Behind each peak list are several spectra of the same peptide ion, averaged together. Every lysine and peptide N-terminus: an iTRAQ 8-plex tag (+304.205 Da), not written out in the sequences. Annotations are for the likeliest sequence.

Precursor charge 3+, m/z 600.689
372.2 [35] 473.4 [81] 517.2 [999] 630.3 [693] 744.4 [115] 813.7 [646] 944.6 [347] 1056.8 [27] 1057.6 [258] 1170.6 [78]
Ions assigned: 517.2 is y4+ | 630.3 is y5+ +L | 372.2 is y6++ +L | 944.6 is b7+ | 1057.6 is b8+ +L | 1170.6 is b9+ +L | 813.7 is b13++
Putative IDs:
  SLPEGGVLLLENVR (prob. 90%)
Modified residues: only the fixed ones; Molecular formula: C73[13C]7H138N21[15N]O24; Share of listed intensity explained: 93%; Bond coverage: 5 of 13; Residues whose order the peaks leave open: S1-V7, E11-V13

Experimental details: organism=Arabidopsis thaliana. Fragmentation by CID. MS2 resolution: low (0.5 m/z tolerance).